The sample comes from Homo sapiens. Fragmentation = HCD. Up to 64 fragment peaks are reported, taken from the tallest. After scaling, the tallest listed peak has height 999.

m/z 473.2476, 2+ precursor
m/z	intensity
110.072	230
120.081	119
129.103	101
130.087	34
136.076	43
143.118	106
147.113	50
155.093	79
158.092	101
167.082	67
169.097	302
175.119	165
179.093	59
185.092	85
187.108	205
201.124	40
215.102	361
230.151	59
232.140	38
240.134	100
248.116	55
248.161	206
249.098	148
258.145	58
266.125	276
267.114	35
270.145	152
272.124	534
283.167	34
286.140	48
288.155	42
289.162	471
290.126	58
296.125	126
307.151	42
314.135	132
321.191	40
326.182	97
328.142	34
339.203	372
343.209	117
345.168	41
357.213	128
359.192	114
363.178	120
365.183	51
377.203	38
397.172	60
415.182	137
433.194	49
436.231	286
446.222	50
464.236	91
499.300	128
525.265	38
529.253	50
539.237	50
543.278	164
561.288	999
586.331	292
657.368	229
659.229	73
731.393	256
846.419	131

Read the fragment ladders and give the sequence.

Neutral mass 944.481 Da (precursor m/z 473.2476, 2+).

Beginning at water plus a proton (19.018), read the y ions from the C-terminus:
y1 147.113: +128.095 = K
y2 248.161: +101.048 = T
y3 377.203: +129.042 = E
y4 464.236: +87.033 = S
y5 561.288: +97.052 = P
y7 731.393: +170.105 = a mass that would fit A + V, or G + L/I
y8 846.419: +115.026 = D
Step from the last y ion to MH+: 99.07 = V

Reading the b ions from the N-terminus, with a proton (1.007) as the start:
b2 215.102: +214.095 = a mass that would fit D + V
b3 272.124: +57.022 = G

Across the two ladders, b 272.124 to the complement of y 561.288: 113.08 = L/I

VDGLPSETK is the matched peptide, and its calculated mass is 944.481 Da. Note that the steps do not separate L from I.

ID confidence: confident, 99%
Fragment ions:
ion	m/z
y5	561.288
b3	272.124
b2	215.102
y7	731.393
y2	248.161
a2	187.108
y5-H2O	543.278
PSET internal	415.182
PSE internal	314.135
y8	846.419
PSE-H2O internal	296.125
y3-H2O	359.192
y1-H2O	129.103
y4	464.236
y2-H2O	230.151
y4-H2O	446.222
y1	147.113
DGL internal	286.140
y3	377.203
y1-NH3	130.087